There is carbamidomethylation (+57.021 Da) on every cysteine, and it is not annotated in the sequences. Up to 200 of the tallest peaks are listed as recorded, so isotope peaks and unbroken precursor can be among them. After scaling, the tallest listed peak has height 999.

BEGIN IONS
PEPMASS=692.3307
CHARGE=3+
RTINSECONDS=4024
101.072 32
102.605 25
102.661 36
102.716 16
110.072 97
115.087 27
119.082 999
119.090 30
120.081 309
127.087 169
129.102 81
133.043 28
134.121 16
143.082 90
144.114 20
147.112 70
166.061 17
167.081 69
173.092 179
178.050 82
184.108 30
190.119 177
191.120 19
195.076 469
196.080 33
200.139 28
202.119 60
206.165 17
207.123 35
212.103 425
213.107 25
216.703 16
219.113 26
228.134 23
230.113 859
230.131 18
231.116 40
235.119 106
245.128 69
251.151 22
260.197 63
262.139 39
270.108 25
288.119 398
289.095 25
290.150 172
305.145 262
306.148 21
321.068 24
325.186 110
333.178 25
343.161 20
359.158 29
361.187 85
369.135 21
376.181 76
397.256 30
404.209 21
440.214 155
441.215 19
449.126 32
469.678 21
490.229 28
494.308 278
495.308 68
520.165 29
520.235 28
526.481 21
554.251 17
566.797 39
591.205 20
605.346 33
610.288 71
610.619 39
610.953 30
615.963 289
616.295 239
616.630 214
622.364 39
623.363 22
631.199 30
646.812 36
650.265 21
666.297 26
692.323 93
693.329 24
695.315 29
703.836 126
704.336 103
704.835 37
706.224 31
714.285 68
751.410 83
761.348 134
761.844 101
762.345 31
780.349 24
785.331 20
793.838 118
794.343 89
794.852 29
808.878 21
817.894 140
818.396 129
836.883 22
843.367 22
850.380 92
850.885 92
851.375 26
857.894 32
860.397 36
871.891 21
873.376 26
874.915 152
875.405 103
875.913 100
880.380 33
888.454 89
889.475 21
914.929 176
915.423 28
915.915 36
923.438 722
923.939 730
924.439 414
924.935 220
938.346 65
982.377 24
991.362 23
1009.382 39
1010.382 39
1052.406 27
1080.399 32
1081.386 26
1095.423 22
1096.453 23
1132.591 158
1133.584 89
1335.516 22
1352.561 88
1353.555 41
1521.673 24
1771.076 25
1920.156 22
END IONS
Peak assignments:
| m/z | ion |
|---|---|
| 147.112 | y1 +K |
| 260.197 | y2 +L |
| 397.256 | y3 +H |
| 494.308 | y4 +P |
| 622.364 | y5 +Q |
| 751.410 | y6 +E |
| 1132.591 | y9 +PFH |
| 566.797 | y9^2 |
| 646.812 | y10^2 +C |
| 703.836 | y11^2 +N |
| 761.348 | y12^2 +D |
| 817.894 | y13^2 +L |
| 874.915 | y14^2 +N |
| 923.438 | y15^2 +P |
| 615.963 | y15^3 |
| 230.113 | b2 +TQ |
| 129.102 | y1-H2O |
| 605.346 | y5-NH3 |
| 695.315 | y11-NH3^2 |
| 808.878 | y13-H2O^2 |
| 914.929 | y15-NH3^2 |
| 212.103 | b2-H2O |
| 202.119 | a2 |
| 200.139 | NL-CO internal |
| 207.123 | PH-CO internal |
| 228.134 | NL internal |
| 235.119 | PH internal |
| 245.128 | PF internal |
| 251.151 | HL internal |
| 325.186 | PNL internal |
| 343.161 | NLD internal |
| 440.214 | PNLD internal |
| 714.285 | PNLDNC internal |
| 101.072 | imm Q |
| 110.072 | imm H |
| 120.081 | imm F |
| 133.043 | imm C(cam) |
| 213.107 | b2-H2O+i |
| 231.116 | b2+i |
| 441.215 | PNLD internal+i |
| 495.308 | y4+i |
| 616.295 | y15^3+i |
| 616.630 | y15^3+2i |
| 623.363 | y5+i |
| 704.336 | y11^2+i |
| 704.835 | y11^2+2i |
| 761.844 | y12^2+i |
| 762.345 | y12^2+2i |
| 818.396 | y13^2+i |
| 915.423 | y15-NH3^2+i |
| 923.939 | y15^2+i |
| 924.439 | y15^2+2i |
| 924.935 | y15^2+3i |
Putative IDs:
1. TQPNLDNCPFHEQPHLK	confident
Modified residues: only the fixed ones | Bond coverage: 13 of 16 | Observed mass: 2073.970 Da

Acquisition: Sample organism: Macaca mulatta. Protein cleavage by trypsin. Mass spectrometer Q Exactive, fragmentation HCD.